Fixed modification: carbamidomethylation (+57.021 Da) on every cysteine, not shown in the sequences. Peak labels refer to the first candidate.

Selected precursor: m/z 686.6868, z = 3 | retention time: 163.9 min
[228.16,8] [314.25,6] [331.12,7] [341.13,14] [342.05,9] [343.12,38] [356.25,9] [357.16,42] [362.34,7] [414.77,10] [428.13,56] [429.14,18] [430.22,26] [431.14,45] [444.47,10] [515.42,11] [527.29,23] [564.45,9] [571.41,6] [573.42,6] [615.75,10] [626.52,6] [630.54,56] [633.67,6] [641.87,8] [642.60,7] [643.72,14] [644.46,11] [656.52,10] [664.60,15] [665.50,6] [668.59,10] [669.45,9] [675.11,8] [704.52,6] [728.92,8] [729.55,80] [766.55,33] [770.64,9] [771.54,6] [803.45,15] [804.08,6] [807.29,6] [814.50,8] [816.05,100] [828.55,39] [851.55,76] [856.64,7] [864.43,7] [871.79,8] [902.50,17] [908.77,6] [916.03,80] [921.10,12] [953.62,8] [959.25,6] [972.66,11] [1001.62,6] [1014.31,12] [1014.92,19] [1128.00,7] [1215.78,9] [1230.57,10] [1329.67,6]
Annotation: 331.12 is y(3)+ +LAK; 444.47 is y(4)+ +I; 515.42 is y(5)+ +A; 630.54 is y(6)+ +D; 729.55 is y(7)+ +V; 828.55 is y(8)+ +V; 414.77 is y(8)++; 564.45 is y(11)++ +LGE; 644.46 is y(12)++ +C; 766.55 is y(14)++ +DE; 816.05 is y(15)++ +V; 851.55 is y(16)++ +A; 916.03 is y(17)++ +E; 972.66 is y(18)++ +I; 228.16 is b(2)+ +[Carbamyl]-AI; 357.16 is b(3)+ +E; 428.13 is b(4)+ +A; 527.29 is b(5)+ +V; 1230.57 is b(11)+; 615.75 is b(11)++; 1329.67 is b(12)+ +V; 864.43 is b(16)++; 921.10 is b(17)++ +L; 314.25 is y(3)-NH3+; 656.52 is b(12)-H2O++; 429.14 is b(4)+ isotope
Call: [Carbamyl]-AIEAVDECLGEVVDAILAK 90%
Modifications: carbamylation on the N-terminus | Calculated mass: 2057.0351 Da | Precursor error: +1.7 ppm | Intensity explained: 64% | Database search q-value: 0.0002 | Species: Bacillus subtilis | Measured neutral mass: 2057.039 Da | Residues the ladder does not order: D6-E7, L9-E11, A18-K19

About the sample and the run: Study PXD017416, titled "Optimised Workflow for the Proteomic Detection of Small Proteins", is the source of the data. Sample source (organism): Bacillus subtilis subsp. subtilis str. 168. Conditions of this sample: strain: 168 trp+; material: cells; extract: Lys-C digest; method: LTQ Orbitrap Elite, CID. Which fragmentation method? CID. Fragments were measured at unit resolution, so match them within 0.5 m/z.